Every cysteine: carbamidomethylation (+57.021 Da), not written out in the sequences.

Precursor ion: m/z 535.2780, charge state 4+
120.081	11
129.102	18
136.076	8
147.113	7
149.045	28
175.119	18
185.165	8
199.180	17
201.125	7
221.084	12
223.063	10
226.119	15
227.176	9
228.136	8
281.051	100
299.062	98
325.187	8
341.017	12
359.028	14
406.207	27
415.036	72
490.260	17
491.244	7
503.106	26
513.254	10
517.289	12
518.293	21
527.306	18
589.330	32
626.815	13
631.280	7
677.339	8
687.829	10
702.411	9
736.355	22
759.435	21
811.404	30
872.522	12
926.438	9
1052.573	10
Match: LLEVQMATGGIVDPQHHHR [0.90]
Mods: none
Theoretical neutral mass: 2137.0851 Da
Share of listed intensity explained: 18%
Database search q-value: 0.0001
Order taken from the database: E3-A7, G9-I11, P14-H18
Assigned peaks:
175.119 y_1 +R
811.404 y_6
406.207 y_6++
926.438 y_7 +D
513.254 y_8++ +V
626.815 y_11++ +GGI
677.339 y_12++ +T
227.176 b_2 +LL
199.180 a_2

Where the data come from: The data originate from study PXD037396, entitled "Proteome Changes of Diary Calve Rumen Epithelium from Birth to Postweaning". Sample origin: Bos taurus. Recorded for this sample: strain: Holstein; material: rumen epithelium. Protease: trypsin. MS2 spectra: HCD, acquired on Q Exactive HF.